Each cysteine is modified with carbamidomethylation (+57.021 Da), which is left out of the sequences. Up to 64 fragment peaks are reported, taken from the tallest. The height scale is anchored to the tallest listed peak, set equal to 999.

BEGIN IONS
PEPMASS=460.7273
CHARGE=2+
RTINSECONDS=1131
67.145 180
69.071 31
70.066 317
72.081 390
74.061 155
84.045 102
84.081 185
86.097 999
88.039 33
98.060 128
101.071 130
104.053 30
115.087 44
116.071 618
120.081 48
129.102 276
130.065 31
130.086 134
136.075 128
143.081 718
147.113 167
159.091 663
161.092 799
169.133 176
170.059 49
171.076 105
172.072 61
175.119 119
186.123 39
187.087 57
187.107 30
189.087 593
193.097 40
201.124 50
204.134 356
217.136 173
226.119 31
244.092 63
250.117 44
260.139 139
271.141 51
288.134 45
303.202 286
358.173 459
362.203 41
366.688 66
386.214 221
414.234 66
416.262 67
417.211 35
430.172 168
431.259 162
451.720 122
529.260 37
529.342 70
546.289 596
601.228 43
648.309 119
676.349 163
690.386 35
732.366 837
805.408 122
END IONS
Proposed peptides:
#1 STWDQVGK: 99%
Chemical formula: C40H61N11O14
Calculated monoisotopic mass: 919.4399 Da
Mass error: +0.1 ppm
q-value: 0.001
Order not fixed by the main ion series: none
Fragment matches: y6 at 732.366 | a2 at 161.092 | immonium W at 159.091 | y5 at 546.289 | b2 at 189.087 | y6-NH3++ at 358.173 | immonium V at 72.081 | y2 at 204.134 | y3 at 303.202 | y1-H2O at 129.102 | immonium K-NH3 at 84.081 | internal-WDQ at 430.172 | y1 at 147.113 | y4 at 431.259 | immonium T at 74.061 | internal-TW-CO at 260.139 | y1-NH3 at 130.086 | immonium Q at 101.071 | precursor-H2O++ at 451.720 | b2-H2O at 171.076 | immonium Q-NH3 at 84.045 | y6++ at 366.688 | y4-NH3 at 414.234 | internal-DQ at 244.092 | internal-TW at 288.134 | b5-NH3 at 601.228 | y2-H2O at 186.123 | y5-NH3 at 529.260 | y7++ at 417.211 | immonium D at 88.039 | y2-NH3 at 187.107

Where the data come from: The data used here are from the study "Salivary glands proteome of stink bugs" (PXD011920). Conditions of this sample: material: salivary glands (mature females); extract: soluble protein, trypsin digest. Peptides were produced with trypsin as the protease. Instrument used: Q Exactive Plus.